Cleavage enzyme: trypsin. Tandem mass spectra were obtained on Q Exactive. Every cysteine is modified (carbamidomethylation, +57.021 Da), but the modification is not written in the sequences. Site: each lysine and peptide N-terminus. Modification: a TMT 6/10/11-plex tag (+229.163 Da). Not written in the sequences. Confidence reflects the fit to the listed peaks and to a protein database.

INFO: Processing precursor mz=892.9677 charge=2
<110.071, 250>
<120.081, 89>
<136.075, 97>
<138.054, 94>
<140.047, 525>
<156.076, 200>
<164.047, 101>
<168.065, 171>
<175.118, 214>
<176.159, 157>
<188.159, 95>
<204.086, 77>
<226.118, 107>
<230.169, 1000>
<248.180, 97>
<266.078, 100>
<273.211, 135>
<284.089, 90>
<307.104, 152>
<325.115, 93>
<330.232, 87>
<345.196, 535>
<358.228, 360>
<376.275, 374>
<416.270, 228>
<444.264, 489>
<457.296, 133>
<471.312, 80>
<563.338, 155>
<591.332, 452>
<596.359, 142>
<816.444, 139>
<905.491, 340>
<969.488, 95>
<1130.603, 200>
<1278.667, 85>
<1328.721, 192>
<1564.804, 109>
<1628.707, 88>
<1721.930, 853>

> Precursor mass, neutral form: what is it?
It comes to 1783.921 Da, via (m/z − 1.00728) × 2.

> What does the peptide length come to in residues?
A total of 11 residues.

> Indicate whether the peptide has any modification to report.
Yes, it carries oxidation on M7.

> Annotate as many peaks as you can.
intact tag = 230.169, b1 = 345.196, b2 = 444.264, b3 = 591.332, y1 = 376.275, y6-64 = 905.491, a2 = 416.270, y8-64 = 1130.603, a3 = 563.338, y3 = 596.359, b5 = 816.444, Y immonium = 136.075, y6 = 969.488, F immonium = 120.081

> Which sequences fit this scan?
DVFPQPM(+15.99)EGYK [0.99]

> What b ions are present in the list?
b1, b2, b3 and b5.

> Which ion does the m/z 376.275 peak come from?
m/z 376.275 is due to y1, that is, the last residue (K), charge 1+.

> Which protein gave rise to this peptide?
Mitochondrial import receptor subunit TOM40 homolog (NEMVEDRAFT_v1g243212, A7S6J4), residues 60 to 70.